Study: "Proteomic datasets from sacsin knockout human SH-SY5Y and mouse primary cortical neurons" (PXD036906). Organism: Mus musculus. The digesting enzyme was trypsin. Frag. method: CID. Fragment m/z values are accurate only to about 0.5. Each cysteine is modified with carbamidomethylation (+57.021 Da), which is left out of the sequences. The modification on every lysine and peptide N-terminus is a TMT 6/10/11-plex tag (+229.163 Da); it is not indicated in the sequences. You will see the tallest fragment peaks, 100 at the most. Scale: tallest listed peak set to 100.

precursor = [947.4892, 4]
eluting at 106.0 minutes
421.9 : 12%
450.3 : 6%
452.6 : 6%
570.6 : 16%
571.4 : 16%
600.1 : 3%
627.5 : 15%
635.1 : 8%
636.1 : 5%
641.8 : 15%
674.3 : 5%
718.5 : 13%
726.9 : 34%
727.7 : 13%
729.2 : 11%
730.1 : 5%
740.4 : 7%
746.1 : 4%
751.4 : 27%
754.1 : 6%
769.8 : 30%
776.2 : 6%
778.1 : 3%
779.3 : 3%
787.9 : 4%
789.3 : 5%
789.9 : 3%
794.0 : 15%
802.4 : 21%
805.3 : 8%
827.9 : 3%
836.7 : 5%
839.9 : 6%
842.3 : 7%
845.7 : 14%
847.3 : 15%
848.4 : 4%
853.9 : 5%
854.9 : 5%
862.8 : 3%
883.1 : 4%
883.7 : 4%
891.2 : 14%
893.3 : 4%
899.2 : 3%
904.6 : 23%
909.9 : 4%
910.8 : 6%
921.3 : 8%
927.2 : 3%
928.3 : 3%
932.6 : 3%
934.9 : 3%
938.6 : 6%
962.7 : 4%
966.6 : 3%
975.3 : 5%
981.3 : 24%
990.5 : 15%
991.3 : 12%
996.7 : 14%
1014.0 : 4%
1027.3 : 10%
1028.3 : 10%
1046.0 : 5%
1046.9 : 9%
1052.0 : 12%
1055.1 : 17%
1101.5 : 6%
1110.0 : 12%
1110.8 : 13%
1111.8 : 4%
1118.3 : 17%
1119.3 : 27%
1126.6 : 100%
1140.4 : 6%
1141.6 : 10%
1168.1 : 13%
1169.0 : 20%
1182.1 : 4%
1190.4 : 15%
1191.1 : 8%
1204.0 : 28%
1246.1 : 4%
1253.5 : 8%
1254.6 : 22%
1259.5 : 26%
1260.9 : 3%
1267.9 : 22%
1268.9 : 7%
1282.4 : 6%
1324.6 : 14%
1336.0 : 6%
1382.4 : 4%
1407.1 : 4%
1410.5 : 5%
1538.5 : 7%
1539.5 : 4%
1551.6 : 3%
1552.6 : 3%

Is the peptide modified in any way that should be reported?
Modifications to report: none.

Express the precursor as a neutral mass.
3785.928 Da = 4 × (m/z − 1.00728).

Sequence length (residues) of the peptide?
29 residues.

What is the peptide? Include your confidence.
EIQELGQLIQAVQQCIEAAGHEHQPDMQK
Estimated probability: 0.99

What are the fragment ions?
726.9 = b11^2, 1204.0 = y19^2, 904.6 = b14^2, 1267.9 = y20^2, 990.5 = y15^2, 627.5 = b9^2, 847.3 = y5, 1324.6 = y21^2, 845.7 = y20^3, 718.5 = y10^2, 1168.1 = y18^2, 421.9 = b5^2, 729.2 = b4, 730.1 = b4 M+1, 848.4 = y5 M+1